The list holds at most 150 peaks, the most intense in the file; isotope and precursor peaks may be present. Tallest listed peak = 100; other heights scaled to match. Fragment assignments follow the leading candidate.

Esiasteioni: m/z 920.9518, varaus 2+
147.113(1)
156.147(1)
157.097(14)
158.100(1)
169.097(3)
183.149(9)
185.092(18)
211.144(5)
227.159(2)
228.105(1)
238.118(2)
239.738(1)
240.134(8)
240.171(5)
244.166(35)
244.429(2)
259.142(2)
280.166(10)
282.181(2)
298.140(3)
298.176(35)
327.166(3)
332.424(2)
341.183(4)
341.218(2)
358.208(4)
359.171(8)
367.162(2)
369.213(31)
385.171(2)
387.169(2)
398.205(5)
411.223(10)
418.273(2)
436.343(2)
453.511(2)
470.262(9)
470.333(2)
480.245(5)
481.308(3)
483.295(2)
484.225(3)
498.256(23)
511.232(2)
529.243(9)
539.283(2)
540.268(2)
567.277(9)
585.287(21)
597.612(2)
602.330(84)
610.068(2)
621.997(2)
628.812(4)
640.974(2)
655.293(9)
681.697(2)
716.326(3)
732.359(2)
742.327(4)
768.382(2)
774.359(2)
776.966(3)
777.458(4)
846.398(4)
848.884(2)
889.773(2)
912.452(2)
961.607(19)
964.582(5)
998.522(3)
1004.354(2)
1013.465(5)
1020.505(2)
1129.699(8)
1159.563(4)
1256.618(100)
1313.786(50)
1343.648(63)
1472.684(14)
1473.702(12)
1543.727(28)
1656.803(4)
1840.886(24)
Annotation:
- 1256.62: y11
- 602.33: y5
- 1343.65: y12
- 298.18: b3
- 244.17: y2
- 369.21: b4
- 1543.73: y14
- 1840.89: precursor
- 498.26: b5
- 585.29: b6
- 185.09: b2
- 157.10: a2
- 1472.68: y13
- 280.17: b3-H2O
- 411.22: int. PIAE
- 655.29: int. PAELED
- 183.15: int. PI-CO
- 567.28: b6-H2O
- 470.26: a5
- 359.17: int. PFN
- 480.25: y8^2+
- 211.14: int. PI
- 1159.56: y10
- 358.21: y3
- 341.18: y3-NH3
- 846.40: y7
- 1656.80: y15
- 628.81: y11^2+
- 169.10: int. PA
- 298.14: int. PAE
- 341.22: a4
- 540.27: int. PAELE
- 385.17: int. AESP
- 282.18: int. PIA
- 158.10: a2 13C
- 147.11: y1
Match: SPIAESPAELEDPFNPK (99%)
Modifications: none; Elemental formula: C82H125N19O29; Calculated monoisotopic mass: 1839.8891 Da; Matched intensity: 74%; Bond coverage: 12 of 16; Protein's organism: Mus musculus

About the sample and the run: Sampled organism(s): Mus musculus. Conditions of this sample: material: RNA pull-down eluate from differentiated neuronal cell lysate; extract: desthiobiotinylated RNA affinity purification. For digestion, trypsin was used. Acquisition instrument: Q Exactive HF. The peak lists were processed by MaxQuant, which moves fragments of known charge to their 1+ m/z.